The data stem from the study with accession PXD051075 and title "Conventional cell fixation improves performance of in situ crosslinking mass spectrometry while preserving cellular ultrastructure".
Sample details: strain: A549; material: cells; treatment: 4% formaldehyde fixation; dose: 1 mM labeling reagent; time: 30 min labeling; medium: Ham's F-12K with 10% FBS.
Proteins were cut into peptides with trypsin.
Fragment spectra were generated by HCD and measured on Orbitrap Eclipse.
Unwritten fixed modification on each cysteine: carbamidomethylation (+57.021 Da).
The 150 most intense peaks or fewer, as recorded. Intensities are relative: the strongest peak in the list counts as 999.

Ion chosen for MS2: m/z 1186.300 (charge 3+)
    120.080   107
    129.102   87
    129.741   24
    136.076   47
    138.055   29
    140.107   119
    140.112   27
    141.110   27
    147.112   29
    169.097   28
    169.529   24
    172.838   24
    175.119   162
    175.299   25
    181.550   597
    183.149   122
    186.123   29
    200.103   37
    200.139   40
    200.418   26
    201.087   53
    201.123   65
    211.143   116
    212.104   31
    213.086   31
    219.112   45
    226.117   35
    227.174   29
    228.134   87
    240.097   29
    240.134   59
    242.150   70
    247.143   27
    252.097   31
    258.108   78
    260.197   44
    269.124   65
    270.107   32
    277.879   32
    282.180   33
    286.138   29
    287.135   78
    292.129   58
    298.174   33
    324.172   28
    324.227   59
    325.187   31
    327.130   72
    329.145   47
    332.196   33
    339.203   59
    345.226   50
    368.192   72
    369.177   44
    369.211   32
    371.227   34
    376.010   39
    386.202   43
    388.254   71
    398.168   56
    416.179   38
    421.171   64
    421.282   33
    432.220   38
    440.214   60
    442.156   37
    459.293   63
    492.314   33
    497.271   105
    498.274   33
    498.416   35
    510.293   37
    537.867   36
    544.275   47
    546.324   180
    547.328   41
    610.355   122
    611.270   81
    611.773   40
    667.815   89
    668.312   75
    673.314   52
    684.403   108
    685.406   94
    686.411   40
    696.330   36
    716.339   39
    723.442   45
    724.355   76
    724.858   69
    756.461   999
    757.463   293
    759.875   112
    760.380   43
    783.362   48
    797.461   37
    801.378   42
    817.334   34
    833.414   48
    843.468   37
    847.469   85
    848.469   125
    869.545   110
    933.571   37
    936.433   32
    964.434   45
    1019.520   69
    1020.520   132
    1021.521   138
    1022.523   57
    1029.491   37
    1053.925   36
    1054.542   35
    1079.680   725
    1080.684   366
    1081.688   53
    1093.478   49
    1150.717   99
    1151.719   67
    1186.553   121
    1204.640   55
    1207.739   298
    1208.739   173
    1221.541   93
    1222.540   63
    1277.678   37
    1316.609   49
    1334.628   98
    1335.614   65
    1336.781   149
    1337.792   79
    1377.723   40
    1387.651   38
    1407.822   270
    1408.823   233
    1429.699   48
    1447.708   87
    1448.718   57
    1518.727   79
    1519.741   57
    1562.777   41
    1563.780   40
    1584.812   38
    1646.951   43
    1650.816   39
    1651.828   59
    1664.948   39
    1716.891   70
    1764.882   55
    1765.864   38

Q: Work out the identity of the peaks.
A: 147.112 [y1]; 260.197 [y2]; 388.254 [y3]; 459.293 [y4]; 546.324 [y5]; 756.461 [y7]; 869.545 [y8]; 1079.680 [y10]; 1150.717 [y11]; 1207.739 [y12]; 1336.781 [y13]; 1407.822 [y14]; 1664.948 [y17]; 416.179 [b4]; 544.275 [b5]; 673.314 [b6]; 801.378 [b7]; 964.434 [b8]; 1093.478 [b9]; 1221.541 [b10]; 611.270 [b10^2]; 1334.628 [b11]; 667.815 [b11^2]; 1447.708 [b12]; 724.355 [b12^2]; 1518.727 [b13]; 759.875 [b13^2]; 833.414 [b14^2]; 1764.882 [b15]; 129.102 [y1-H2O]; 371.227 [y3-NH3]; 1646.951 [y17-H2O]; 327.130 [b3-H2O]; 398.168 [b4-H2O]; 783.362 [b7-H2O]; 1316.609 [b11-H2O]; 1429.699 [b12-H2O]; 169.097 [int(AP)]; 183.149 [int(PI-CO)]; 200.103 [int(QA)]; 200.139 [int(AK)]; 201.087 [int(AE)]; 201.123 [int(TV)]; 211.143 [int(PI)]; 219.112 [int(AF)]; 226.117 [int(GAP)]; 227.174 [int(IL)]; 228.134 [int(VQ)]; 240.097 [int(EQ-H2O)]; 242.150 [int(QI)]; 247.143 [int(FV)]; 258.108 [int(EQ)]; 269.124 [int(SQA-H2O)]; 282.180 [int(API)]; 287.135 [int(SQA)]; 292.129 [int(QY)]; 298.174 [int(PIS)]; 324.227 [int(PII)]; 329.145 [int(AEGA)]; 332.196 [int(LAF)]; 339.203 [int(GAPI)]; 368.192 [int(KEQ-H2O)]; 369.211 [int(PISA)]; 386.202 [int(KEQ)]; 421.171 [int(EQY)]; 421.282 [int(PIIP)]; 497.271 [int(PISAQ)]; 610.355 [int(PISAQL)]; 120.080 [Imm-F]; 136.076 [Imm-Y]; 498.274 [int(PISAQ)+i]; 547.328 [y5+i]; 611.773 [b10^2+i]; 668.312 [b11^2+i]; 724.858 [b12^2+i]; 757.463 [y7+i]; 760.380 [b13^2+i]; 1080.684 [y10+i]; 1081.688 [y10+2i]; 1151.719 [y11+i]; 1208.739 [y12+i]; 1222.540 [b10+i]; 1337.792 [y13+i]; 1408.823 [y14+i]; 1448.718 [b12+i]; 1519.741 [b13+i]

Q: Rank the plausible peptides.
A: ESQAKEQYEQILAFVQGTVAEGAPIIPISAQLK, 0.99

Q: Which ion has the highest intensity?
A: m/z 756.461 represents y7, namely the last 7 residues (PISAQLK), charge 1+.